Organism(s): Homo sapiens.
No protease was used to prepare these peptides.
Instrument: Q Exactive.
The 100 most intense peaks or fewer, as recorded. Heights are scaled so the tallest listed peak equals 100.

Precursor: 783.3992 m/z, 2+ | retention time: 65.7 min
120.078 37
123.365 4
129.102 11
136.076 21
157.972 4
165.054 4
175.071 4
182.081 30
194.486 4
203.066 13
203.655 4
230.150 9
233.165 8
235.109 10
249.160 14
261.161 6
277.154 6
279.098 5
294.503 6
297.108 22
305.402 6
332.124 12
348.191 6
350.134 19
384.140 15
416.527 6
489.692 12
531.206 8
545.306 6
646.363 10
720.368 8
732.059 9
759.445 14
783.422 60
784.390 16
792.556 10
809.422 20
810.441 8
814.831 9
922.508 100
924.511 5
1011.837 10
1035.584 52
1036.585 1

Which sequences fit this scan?
YITKMTAIIFSDY (99%)

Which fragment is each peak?
immonium F 120.078, immonium Y 136.076, internal SD-CO 175.071, y1 182.081, internal SD 203.066, internal TK 230.150, internal IF-CO 233.165, internal FS 235.109, a2 249.160, internal IF 261.161, b2 277.154, y2-H2O 279.098, y2 297.108, internal FSD-H2O 332.124, internal IFS 348.191, internal FSD 350.134, y3 384.140, y4 531.206, b6-H2O 720.368, b7 809.422, b8 922.508, b9 1035.584, b9 M+1 1036.585

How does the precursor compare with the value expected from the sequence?
A theoretical m/z of 783.3996 puts the error at -0.6 ppm.

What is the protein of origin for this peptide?
Golgi apparatus protein 1 (GLG1, Q92896), residues 219 to 231.